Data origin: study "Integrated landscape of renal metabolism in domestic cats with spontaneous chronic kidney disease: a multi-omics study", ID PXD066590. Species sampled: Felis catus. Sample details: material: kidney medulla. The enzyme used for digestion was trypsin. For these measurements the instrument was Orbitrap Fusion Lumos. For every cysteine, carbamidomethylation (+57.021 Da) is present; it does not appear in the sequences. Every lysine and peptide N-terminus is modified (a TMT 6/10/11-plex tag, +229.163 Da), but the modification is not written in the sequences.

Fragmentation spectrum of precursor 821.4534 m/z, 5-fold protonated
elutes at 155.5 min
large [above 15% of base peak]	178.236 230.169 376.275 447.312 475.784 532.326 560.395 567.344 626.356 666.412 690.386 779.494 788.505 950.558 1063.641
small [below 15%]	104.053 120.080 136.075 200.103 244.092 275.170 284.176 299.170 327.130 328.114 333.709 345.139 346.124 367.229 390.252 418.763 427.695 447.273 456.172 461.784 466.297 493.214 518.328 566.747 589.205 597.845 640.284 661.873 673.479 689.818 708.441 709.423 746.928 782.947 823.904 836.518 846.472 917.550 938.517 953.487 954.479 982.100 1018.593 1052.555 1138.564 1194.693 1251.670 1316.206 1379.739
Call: HVTVIGGGLMGAGIAQVAAATGHTVMLVDQTEDILAK (confidence 0.99)
Modifications: only the fixed ones; Elemental formula: C174[13C]8H306N46[15N]2O54S2; Calculated mass: 4102.2325 Da; Precursor mass error: -0.4 ppm; Matched intensity: 79%; Bonds covered: 22 of 36; Protein's organism: Felis catus; Stretches of unproven order: A15-Q16, V17-Q30
Fragment assignments: 104.053 is imm(M) | 200.103 is int AQ | 230.169 is tag ion | 244.092 is int DQ | 275.170 is b3-H2O++ | 284.176 is b3++ | 299.170 is int AQV | 327.130 is int DQT-H2O | 328.114 is int TED-H2O | 333.709 is b4++ | 345.139 is int DQT | 346.124 is int TED | 367.229 is b1 | 376.275 is y1 | 390.252 is b5++ | 418.763 is b6++ | 447.273 is b7++ | 447.312 is y2 | 466.297 is b2 | 475.784 is b8++ | 532.326 is b9++ | 560.395 is y3 | 567.344 is b3 | 597.845 is b10++ | 626.356 is b11++ | 661.873 is b12++ | 666.412 is b4 | 673.479 is y4 | 690.386 is b13++ | 746.928 is b14++ | 779.494 is b5 | 788.505 is y5 | 836.518 is b6 | 846.472 is b16++ | 917.550 is y6 | 950.558 is b8 | 1018.593 is y7 | 1063.641 is b9 | 1194.693 is b10